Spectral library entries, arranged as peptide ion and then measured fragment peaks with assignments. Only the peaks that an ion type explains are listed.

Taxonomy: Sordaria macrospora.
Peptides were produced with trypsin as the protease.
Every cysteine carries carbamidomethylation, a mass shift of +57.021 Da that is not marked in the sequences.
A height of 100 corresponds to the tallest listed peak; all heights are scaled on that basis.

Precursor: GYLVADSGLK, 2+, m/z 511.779
72.08: 6 [imm(V)] | 86.10: 67 [imm(L/I)] | 129.10: 4 [y1-H2O] | 130.09: 3 [y1-NH3] | 136.08: 26 [imm(Y)] | 147.11: 7 [y1] |
185.16: 25 [internal LV-CO] | 193.10: 100 [a2] | 213.16: 9 [internal LV] | 221.09: 61 [b2] | 242.19: 1 [y2-H2O] | 258.14: 1 [internal SGL] |
260.20: 5 [y2] | 286.14: 1 [internal VAD] | 317.22: 8 [y3] | 331.12: 3 [internal ADSG] | 334.17: 29 [b3] | 373.17: 3 [internal VADS] |
404.25: 37 [y4] | 519.28: 15 [y5] | 572.30: 2 [y6-H2O] | 590.31: 93 [y6] | 689.38: 87 [y7] | 802.46: 38 [y8]
Match confidence: 99%